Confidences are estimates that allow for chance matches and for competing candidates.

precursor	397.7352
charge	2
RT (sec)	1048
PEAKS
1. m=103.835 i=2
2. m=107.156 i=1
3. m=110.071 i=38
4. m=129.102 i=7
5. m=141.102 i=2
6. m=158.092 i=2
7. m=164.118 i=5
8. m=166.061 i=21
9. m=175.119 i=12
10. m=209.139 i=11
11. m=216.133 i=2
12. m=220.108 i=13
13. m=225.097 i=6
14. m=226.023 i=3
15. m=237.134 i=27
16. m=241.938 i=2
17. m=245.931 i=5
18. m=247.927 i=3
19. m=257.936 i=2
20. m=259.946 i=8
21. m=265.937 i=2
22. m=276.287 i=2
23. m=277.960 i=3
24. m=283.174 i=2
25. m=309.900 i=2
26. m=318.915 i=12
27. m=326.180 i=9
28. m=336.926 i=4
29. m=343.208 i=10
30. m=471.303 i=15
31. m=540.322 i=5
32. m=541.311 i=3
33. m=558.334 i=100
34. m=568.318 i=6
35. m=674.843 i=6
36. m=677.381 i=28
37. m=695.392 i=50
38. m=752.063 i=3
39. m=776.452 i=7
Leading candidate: VHVIGNR (0.70)
Neutral mass: 793.456 Da
Peak annotations: 558.33 y5, 695.39 y6, 110.07 imm H, 237.13 b2, 175.12 y1, 209.14 a2, 541.31 y5-NH3, 158.09 y1-NH3

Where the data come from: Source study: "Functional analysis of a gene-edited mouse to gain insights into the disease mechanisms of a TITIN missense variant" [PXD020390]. The sample was prepared from Mus musculus. Sample conditions: material: heart. Proteins were digested with trypsin. For these measurements the instrument was Q Exactive.